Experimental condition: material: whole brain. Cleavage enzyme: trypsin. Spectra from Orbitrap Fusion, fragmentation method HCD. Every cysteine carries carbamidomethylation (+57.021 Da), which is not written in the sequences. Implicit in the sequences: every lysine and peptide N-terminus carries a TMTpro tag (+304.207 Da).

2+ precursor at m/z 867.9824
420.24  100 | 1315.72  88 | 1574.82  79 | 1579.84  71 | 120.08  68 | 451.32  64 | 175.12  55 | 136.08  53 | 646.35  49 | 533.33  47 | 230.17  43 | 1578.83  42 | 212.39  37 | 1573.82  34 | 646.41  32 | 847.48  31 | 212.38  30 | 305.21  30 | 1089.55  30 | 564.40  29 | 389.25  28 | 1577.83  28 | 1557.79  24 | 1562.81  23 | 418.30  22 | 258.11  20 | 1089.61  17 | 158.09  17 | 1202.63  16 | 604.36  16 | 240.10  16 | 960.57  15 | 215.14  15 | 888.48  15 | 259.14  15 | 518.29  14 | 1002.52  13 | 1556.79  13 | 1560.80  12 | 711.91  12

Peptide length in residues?
12 residues in total.

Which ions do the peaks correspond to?
m/z 158.09: y1-NH3
m/z 175.12: y1
m/z 215.14: internal IT
m/z 240.10: internal EQ-H2O
m/z 258.11: internal EQ
m/z 259.14: y2-NH3
m/z 305.21: tag ion
m/z 389.25: y3
m/z 420.24: b1
m/z 518.29: y4
m/z 533.33: b2
m/z 646.35: y5
m/z 646.41: b3
m/z 847.48: b5
m/z 888.48: y7
m/z 960.57: b6
m/z 1002.52: y8
m/z 1089.55: y9
m/z 1089.61: b7
m/z 1202.63: y10
m/z 1315.72: y11

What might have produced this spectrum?
1. DLLSNLEQEITR	99%

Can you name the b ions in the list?
b1, b2, b3, b5, b6 and b7.

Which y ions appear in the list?
y1, y3, y4, y5, y7, y8, y9, y10 and y11.

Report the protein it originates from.
mRNA export factor GLE1 (Gle1, Q4KLN4), residues 321 to 332.

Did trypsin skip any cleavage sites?
Zero missed sites.